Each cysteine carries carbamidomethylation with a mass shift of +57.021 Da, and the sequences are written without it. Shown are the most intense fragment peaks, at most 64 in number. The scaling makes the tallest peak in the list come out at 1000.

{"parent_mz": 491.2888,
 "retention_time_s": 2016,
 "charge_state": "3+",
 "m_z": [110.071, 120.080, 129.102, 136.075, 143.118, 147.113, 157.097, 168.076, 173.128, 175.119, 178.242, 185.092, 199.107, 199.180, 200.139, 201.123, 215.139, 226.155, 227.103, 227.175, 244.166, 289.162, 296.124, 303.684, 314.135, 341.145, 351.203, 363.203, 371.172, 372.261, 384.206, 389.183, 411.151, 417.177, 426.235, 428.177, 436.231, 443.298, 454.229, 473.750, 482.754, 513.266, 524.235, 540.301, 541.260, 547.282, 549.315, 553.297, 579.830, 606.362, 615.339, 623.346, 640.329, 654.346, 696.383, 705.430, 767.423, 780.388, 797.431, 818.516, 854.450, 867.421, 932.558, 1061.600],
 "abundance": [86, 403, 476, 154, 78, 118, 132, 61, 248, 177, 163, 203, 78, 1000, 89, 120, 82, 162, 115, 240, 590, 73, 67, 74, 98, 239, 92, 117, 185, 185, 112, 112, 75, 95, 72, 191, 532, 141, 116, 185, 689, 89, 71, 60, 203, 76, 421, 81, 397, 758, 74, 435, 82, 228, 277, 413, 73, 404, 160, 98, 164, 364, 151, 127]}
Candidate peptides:
1. IISPENLVYAKPK (confidence 0.99)
PTMs: none
Error: -0.0 ppm
Bond coverage: 11 of 12
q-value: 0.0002
Observed mass: 1470.845 Da
Residues whose order the peaks leave open: none
Fragment assignments:
129.102  y1-H2O+
136.075  Imm-Y
147.113  y1+
199.180  a2+
226.155  y2-H2O+
227.175  b2+
244.166  y2+
296.124  internal SPE-H2O
303.684  y5++
314.135  internal SPE
341.145  internal PEN
363.203  internal YAK
372.261  y3+
428.177  internal SPEN
443.298  y4+
454.229  internal PENL
540.301  b5+
553.297  internal PENLV
579.830  y10++
606.362  y5+
623.346  y11++
654.346  b6+
705.430  y6+
767.423  b7+
818.516  y7+
932.558  y8+
1061.600  y9+

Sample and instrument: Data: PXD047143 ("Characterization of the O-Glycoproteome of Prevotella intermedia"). Organism of origin: Prevotella intermedia ATCC 25611 = DSM 20706. Experimental condition: strain: ATCC 25611. Enzyme: trypsin. Measured on Orbitrap Fusion Lumos (HCD).